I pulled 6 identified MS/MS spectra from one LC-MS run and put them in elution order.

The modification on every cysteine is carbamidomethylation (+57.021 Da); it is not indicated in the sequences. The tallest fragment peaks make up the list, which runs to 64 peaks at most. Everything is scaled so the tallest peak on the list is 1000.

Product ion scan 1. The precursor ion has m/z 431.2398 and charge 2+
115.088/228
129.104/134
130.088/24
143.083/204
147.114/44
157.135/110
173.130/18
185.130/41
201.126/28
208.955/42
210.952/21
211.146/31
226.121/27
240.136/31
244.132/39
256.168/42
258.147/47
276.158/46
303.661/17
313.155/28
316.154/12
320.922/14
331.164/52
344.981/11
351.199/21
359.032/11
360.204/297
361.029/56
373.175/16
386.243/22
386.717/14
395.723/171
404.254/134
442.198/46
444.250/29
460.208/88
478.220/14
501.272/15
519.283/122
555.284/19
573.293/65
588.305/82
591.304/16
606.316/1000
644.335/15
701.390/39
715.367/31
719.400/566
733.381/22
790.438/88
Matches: {"AAISDKEK": 0.99}
Error: +5.4 ppm | Bonds covered: 7 of 7 | From protein: Stromelysin-1 (MMP3, P08254) | Organism: Homo sapiens
Peak labels:
115.088/228 [a2]
129.104/134 [y1-H2O]
130.088/24 [y1-NH3]
143.083/204 [b2]
147.114/44 [y1]
157.135/110 [internal AI-CO]
173.130/18 [internal IS-CO]
185.130/41 [internal AI]
201.126/28 [internal IS]
208.955/42 [n/a]
210.952/21 [n/a]
211.146/31 [n/a]
226.121/27 [n/a]
240.136/31 [n/a]
244.132/39 [internal DK]
256.168/42 [b3]
258.147/47 [y2-H2O]
276.158/46 [y2]
303.661/17 [y5^2]
313.155/28 [internal SDK-H2O]
316.154/12 [internal ISD]
320.922/14 [n/a]
331.164/52 [internal SDK]
344.981/11 [n/a]
351.199/21 [y6-H2O^2]
359.032/11 [n/a]
360.204/297 [y6^2]
361.029/56 [n/a]
373.175/16 [internal DKE]
386.243/22 [y3-H2O]
386.717/14 [y7-H2O^2]
395.723/171 [y7^2]
404.254/134 [y3]
442.198/46 [n/a]
444.250/29 [internal ISDK]
460.208/88 [internal SDKE]
478.220/14 [n/a]
501.272/15 [y4-H2O]
519.283/122 [y4]
555.284/19 [n/a]
573.293/65 [n/a]
588.305/82 [y5-H2O]
591.304/16 [n/a]
606.316/1000 [y5]
644.335/15 [n/a]
701.390/39 [y6-H2O]
715.367/31 [b7]
719.400/566 [y6]
733.381/22 [n/a]
790.438/88 [y7]

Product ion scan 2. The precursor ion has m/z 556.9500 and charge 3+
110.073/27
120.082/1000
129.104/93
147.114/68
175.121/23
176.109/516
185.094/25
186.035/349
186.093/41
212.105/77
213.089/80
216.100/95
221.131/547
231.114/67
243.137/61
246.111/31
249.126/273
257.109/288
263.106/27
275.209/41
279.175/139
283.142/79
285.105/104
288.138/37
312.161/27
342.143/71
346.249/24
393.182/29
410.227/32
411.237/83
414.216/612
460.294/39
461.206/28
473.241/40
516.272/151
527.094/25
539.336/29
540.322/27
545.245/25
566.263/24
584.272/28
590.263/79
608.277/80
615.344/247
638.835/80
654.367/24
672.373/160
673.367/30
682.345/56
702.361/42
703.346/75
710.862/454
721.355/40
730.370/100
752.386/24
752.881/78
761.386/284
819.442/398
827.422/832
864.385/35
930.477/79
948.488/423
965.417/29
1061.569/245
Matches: {"FTGSSQLEFDPNAKK": 0.99}
Error: +7.6 ppm | Bonds covered: 13 of 14 | From protein: Stromelysin-1 (MMP3, P08254) | Organism: Homo sapiens
Peak labels:
110.073/27 [n/a]
120.082/1000 [immonium F]
129.104/93 [y1-H2O]
147.114/68 [y1]
175.121/23 [n/a]
176.109/516 [n/a]
185.094/25 [internal DP-CO]
186.035/349 [n/a]
186.093/41 [n/a]
212.105/77 [internal PN]
213.089/80 [internal DP]
216.100/95 [internal SQ]
221.131/547 [a2]
231.114/67 [b2-H2O]
243.137/61 [internal LE]
246.111/31 [internal TGS]
249.126/273 [b2]
257.109/288 [n/a]
263.106/27 [internal FD]
275.209/41 [y2]
279.175/139 [y5^2]
283.142/79 [internal PNA]
285.105/104 [n/a]
288.138/37 [b3-H2O]
312.161/27 [n/a]
342.143/71 [n/a]
346.249/24 [y3]
393.182/29 [b4]
410.227/32 [y7^2]
411.237/83 [internal PNAK]
414.216/612 [n/a]
460.294/39 [y4]
461.206/28 [n/a]
473.241/40 [n/a]
516.272/151 [n/a]
527.094/25 [n/a]
539.336/29 [n/a]
540.322/27 [y5-NH3]
545.245/25 [n/a]
566.263/24 [n/a]
584.272/28 [n/a]
590.263/79 [b6-H2O]
608.277/80 [b6]
615.344/247 [n/a]
638.835/80 [y11^2]
654.367/24 [y6-H2O]
672.373/160 [y6]
673.367/30 [n/a]
682.345/56 [y12^2]
702.361/42 [y13-NH3^2]
703.346/75 [b7-H2O]
710.862/454 [y13^2]
721.355/40 [b7]
730.370/100 [n/a]
752.386/24 [y14-H2O^2]
752.881/78 [y14-NH3^2]
761.386/284 [y14^2]
819.442/398 [y7]
827.422/832 [n/a]
864.385/35 [n/a]
930.477/79 [y8-H2O]
948.488/423 [y8]
965.417/29 [n/a]
1061.569/245 [y9]

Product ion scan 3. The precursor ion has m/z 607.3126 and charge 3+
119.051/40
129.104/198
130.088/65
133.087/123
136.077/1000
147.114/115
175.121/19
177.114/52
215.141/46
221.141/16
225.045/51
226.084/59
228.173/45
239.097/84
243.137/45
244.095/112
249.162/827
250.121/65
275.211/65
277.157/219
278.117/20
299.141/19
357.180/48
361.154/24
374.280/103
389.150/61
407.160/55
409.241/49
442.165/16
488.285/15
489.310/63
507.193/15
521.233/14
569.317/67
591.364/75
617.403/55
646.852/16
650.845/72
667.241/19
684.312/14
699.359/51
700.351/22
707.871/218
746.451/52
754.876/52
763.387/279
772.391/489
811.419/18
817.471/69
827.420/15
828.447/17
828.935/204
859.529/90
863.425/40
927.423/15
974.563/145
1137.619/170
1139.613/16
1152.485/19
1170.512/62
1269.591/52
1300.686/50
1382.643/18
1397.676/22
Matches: {"YLENYYDLKKDVKQ(deam)": 0.95}
Error: +6.6 ppm | Bonds covered: 8 of 13 | From protein: Stromelysin-1 (MMP3, P08254) | Organism: Homo sapiens
Peak labels:
119.051/40 [n/a]
129.104/198 [n/a]
130.088/65 [n/a]
133.087/123 [n/a]
136.077/1000 [immonium Y]
147.114/115 [n/a]
175.121/19 [n/a]
177.114/52 [n/a]
215.141/46 [internal LE-CO]
221.141/16 [n/a]
225.045/51 [n/a]
226.084/59 [internal EN-H2O]
228.173/45 [internal VK]
239.097/84 [n/a]
243.137/45 [internal LE]
244.095/112 [internal EN]
249.162/827 [a2]
250.121/65 [internal NY-CO]
275.211/65 [n/a]
277.157/219 [b2]
278.117/20 [internal NY]
299.141/19 [n/a]
357.180/48 [internal LEN]
361.154/24 [n/a]
374.280/103 [n/a]
389.150/61 [internal ENY-H2O]
407.160/55 [internal ENY]
409.241/49 [n/a]
442.165/16 [internal YYD]
488.285/15 [n/a]
489.310/63 [n/a]
507.193/15 [n/a]
521.233/14 [n/a]
569.317/67 [y9^2]
591.364/75 [n/a]
617.403/55 [n/a]
646.852/16 [n/a]
650.845/72 [y10^2]
667.241/19 [n/a]
684.312/14 [n/a]
699.359/51 [y11-NH3^2]
700.351/22 [n/a]
707.871/218 [y11^2]
746.451/52 [y6]
754.876/52 [n/a]
763.387/279 [y12-H2O^2]
772.391/489 [y12^2]
811.419/18 [n/a]
817.471/69 [n/a]
827.420/15 [n/a]
828.447/17 [n/a]
828.935/204 [y13^2]
859.529/90 [y7]
863.425/40 [n/a]
927.423/15 [n/a]
974.563/145 [y8]
1137.619/170 [y9]
1139.613/16 [n/a]
1152.485/19 [n/a]
1170.512/62 [n/a]
1269.591/52 [n/a]
1300.686/50 [y10]
1382.643/18 [n/a]
1397.676/22 [n/a]

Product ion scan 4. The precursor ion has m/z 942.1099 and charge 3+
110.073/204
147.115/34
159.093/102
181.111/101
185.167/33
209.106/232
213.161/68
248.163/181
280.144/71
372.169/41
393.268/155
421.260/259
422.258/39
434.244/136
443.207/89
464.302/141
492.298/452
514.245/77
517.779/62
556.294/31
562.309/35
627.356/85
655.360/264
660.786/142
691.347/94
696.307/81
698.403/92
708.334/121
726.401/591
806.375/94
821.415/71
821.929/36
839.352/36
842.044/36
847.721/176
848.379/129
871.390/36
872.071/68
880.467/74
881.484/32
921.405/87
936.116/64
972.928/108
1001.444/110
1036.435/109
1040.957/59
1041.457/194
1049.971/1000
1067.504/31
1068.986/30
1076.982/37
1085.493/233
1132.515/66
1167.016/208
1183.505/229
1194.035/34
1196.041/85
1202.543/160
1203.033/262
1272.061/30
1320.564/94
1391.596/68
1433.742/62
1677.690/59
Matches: {"VLAHAYAPGPGINGDAHFDDDEQWTK": 0.99}
Error: +6.7 ppm | Bonds covered: 21 of 25 | From protein: Stromelysin-1 (MMP3, P08254) | Organism: Homo sapiens
Peak labels:
110.073/204 [immonium H]
147.115/34 [y1]
159.093/102 [immonium W]
181.111/101 [internal AH-CO]
185.167/33 [a2]
209.106/232 [internal AH]
213.161/68 [b2]
248.163/181 [y2]
280.144/71 [internal AHA]
372.169/41 [internal HAY]
393.268/155 [a4]
421.260/259 [b4]
422.258/39 [n/a]
434.244/136 [y3]
443.207/89 [internal AHAY]
464.302/141 [a5]
492.298/452 [b5]
514.245/77 [n/a]
517.779/62 [b11^2]
556.294/31 [n/a]
562.309/35 [y4]
627.356/85 [n/a]
655.360/264 [b6]
660.786/142 [y10^2]
691.347/94 [y5]
696.307/81 [y11^2]
698.403/92 [a7]
708.334/121 [n/a]
726.401/591 [b7]
806.375/94 [y6]
821.415/71 [b17^2]
821.929/36 [n/a]
839.352/36 [y14^2]
842.044/36 [n/a]
847.721/176 [y23^3]
848.379/129 [n/a]
871.390/36 [y24^3]
872.071/68 [n/a]
880.467/74 [b9]
881.484/32 [n/a]
921.405/87 [y7]
936.116/64 [prec-H2O^3]
972.928/108 [y17^2]
1001.444/110 [y18^2]
1036.435/109 [y8]
1040.957/59 [y19-H2O^2]
1041.457/194 [y19-NH3^2]
1049.971/1000 [y19^2]
1067.504/31 [b21^2]
1068.986/30 [n/a]
1076.982/37 [y20-NH3^2]
1085.493/233 [y20^2]
1132.515/66 [n/a]
1167.016/208 [y21^2]
1183.505/229 [y9]
1194.035/34 [y22-NH3^2]
1196.041/85 [b23^2]
1202.543/160 [y22^2]
1203.033/262 [n/a]
1272.061/30 [n/a]
1320.564/94 [y10]
1391.596/68 [y11]
1433.742/62 [b15]
1677.690/59 [y14]

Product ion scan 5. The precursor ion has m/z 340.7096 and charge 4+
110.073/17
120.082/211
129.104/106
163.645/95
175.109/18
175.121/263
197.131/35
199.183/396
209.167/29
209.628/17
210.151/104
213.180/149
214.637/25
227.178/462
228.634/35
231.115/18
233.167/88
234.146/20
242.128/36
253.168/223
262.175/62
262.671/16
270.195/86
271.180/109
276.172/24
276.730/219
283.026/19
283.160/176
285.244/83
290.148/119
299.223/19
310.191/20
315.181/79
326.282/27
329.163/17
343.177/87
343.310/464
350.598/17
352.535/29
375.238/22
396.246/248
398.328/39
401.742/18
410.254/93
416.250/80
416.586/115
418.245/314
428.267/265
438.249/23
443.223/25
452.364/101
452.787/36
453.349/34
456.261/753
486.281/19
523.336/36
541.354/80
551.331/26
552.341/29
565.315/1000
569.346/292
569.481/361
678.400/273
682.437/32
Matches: {"LRGEILIFKDR": 0.99}
Error: +4.3 ppm | Bonds covered: 9 of 10 | From protein: Stromelysin-1 (MMP3, P08254) | Organism: Homo sapiens
Peak labels:
110.073/17 [n/a]
120.082/211 [immonium F]
129.104/106 [n/a]
163.645/95 [n/a]
175.109/18 [n/a]
175.121/263 [y1]
197.131/35 [n/a]
199.183/396 [internal IL-CO]
209.167/29 [n/a]
209.628/17 [y3^2]
210.151/104 [n/a]
213.180/149 [n/a]
214.637/25 [n/a]
227.178/462 [internal IL]
228.634/35 [b4^2]
231.115/18 [n/a]
233.167/88 [n/a]
234.146/20 [n/a]
242.128/36 [n/a]
253.168/223 [b2-NH3]
262.175/62 [n/a]
262.671/16 [n/a]
270.195/86 [b2]
271.180/109 [n/a]
276.172/24 [b5-H2O^2]
276.730/219 [n/a]
283.026/19 [n/a]
283.160/176 [y4^2]
285.244/83 [n/a]
290.148/119 [y2]
299.223/19 [a3]
310.191/20 [b3-NH3]
315.181/79 [n/a]
326.282/27 [n/a]
329.163/17 [n/a]
343.177/87 [internal RGE]
343.310/464 [n/a]
350.598/17 [n/a]
352.535/29 [n/a]
375.238/22 [n/a]
396.246/248 [y6^2]
398.328/39 [n/a]
401.742/18 [n/a]
410.254/93 [n/a]
416.250/80 [y10^3]
416.586/115 [y10^3 isotope]
418.245/314 [y3]
428.267/265 [a4]
438.249/23 [b4-H2O]
443.223/25 [n/a]
452.364/101 [n/a]
452.787/36 [y7^2]
453.349/34 [n/a]
456.261/753 [b4]
486.281/19 [n/a]
523.336/36 [n/a]
541.354/80 [a5]
551.331/26 [b5-H2O]
552.341/29 [n/a]
565.315/1000 [y4]
569.346/292 [b5]
569.481/361 [n/a]
678.400/273 [y5]
682.437/32 [b6]

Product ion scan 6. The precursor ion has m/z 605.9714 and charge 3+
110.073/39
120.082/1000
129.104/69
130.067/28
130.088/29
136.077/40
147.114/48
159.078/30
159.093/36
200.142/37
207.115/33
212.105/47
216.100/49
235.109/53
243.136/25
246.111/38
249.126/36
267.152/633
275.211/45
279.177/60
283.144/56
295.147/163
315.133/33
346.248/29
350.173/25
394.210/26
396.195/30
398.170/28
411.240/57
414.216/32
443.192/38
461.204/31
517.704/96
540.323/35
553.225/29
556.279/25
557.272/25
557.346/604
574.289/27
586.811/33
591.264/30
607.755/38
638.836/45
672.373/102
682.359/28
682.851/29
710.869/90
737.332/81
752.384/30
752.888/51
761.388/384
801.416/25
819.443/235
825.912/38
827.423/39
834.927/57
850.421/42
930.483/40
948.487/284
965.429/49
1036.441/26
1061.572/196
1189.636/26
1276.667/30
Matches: {"FFTGSSQLEFDPNAKK": 0.99}
Error: +4.7 ppm | Bonds covered: 14 of 15 | From protein: Stromelysin-1 (MMP3, P08254) | Organism: Homo sapiens
Peak labels:
110.073/39 [n/a]
120.082/1000 [immonium F]
129.104/69 [y1-H2O]
130.067/28 [n/a]
130.088/29 [y1-NH3]
136.077/40 [n/a]
147.114/48 [y1]
159.078/30 [internal TG]
159.093/36 [n/a]
200.142/37 [internal AK]
207.115/33 [n/a]
212.105/47 [internal PN]
216.100/49 [internal SQ]
235.109/53 [n/a]
243.136/25 [internal LE]
246.111/38 [internal TGS]
249.126/36 [internal FT]
267.152/633 [a2]
275.211/45 [y2]
279.177/60 [y5^2]
283.144/56 [internal PNA]
295.147/163 [b2]
315.133/33 [n/a]
346.248/29 [y3]
350.173/25 [n/a]
394.210/26 [n/a]
396.195/30 [b3]
398.170/28 [internal DPNA]
411.240/57 [internal PNAK]
414.216/32 [n/a]
443.192/38 [n/a]
461.204/31 [n/a]
517.704/96 [n/a]
540.323/35 [y5-NH3]
553.225/29 [n/a]
556.279/25 [n/a]
557.272/25 [n/a]
557.346/604 [y5]
574.289/27 [n/a]
586.811/33 [y10-NH3^2]
591.264/30 [n/a]
607.755/38 [n/a]
638.836/45 [y11^2]
672.373/102 [y6]
682.359/28 [y12^2]
682.851/29 [n/a]
710.869/90 [y13^2]
737.332/81 [b7-H2O]
752.384/30 [y14-H2O^2]
752.888/51 [y14-H2O^2 isotope]
761.388/384 [y14^2]
801.416/25 [n/a]
819.443/235 [y7]
825.912/38 [y15-H2O^2]
827.423/39 [n/a]
834.927/57 [y15^2]
850.421/42 [b8-H2O]
930.483/40 [y8-H2O]
948.487/284 [y8]
965.429/49 [n/a]
1036.441/26 [n/a]
1061.572/196 [y9]
1189.636/26 [y10]
1276.667/30 [y11]

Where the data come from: The sample was obtained from Homo sapiens. Acquired with HCD fragmentation.